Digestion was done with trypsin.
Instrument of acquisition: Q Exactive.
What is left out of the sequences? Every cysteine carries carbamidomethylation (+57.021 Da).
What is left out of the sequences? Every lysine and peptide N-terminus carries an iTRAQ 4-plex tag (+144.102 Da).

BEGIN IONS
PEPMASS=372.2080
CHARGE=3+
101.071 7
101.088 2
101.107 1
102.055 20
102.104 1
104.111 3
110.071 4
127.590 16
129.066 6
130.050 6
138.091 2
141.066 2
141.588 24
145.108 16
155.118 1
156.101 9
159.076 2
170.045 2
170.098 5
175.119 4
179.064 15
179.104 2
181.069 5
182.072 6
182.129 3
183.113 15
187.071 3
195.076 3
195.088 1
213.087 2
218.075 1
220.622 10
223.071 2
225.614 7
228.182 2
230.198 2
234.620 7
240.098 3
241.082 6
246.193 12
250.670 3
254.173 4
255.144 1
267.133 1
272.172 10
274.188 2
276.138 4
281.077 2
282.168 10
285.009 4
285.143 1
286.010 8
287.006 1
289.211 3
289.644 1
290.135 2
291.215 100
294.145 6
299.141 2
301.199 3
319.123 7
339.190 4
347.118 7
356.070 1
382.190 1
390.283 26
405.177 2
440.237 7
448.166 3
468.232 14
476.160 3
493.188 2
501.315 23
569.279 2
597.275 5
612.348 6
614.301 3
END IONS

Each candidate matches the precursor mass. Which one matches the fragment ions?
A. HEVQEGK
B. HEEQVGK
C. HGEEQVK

C; HGEEQVK. Tally of matched b and y ions: 3 for A, 3 for B and 10 for C.

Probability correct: 0.99
Labelled peaks:
* 101.071 = immonium Q
* 102.055 = immonium E
* 110.071 = immonium H
* 141.588 = b1++
* 145.108 = intact tag
* 159.076 = int(GE-CO)
* 170.098 = b2++
* 187.071 = int(GE)
* 225.614 = b3-H2O++
* 234.620 = b3++
* 254.173 = a1
* 274.188 = y1-NH3
* 282.168 = b1
* 290.135 = b4-H2O++
* 291.215 = y1
* 299.141 = b4++
* 339.190 = b2
* 390.283 = y2
* 440.237 = a3
* 468.232 = b3
* 501.315 = y3-NH3
* 569.279 = a4
* 597.275 = b4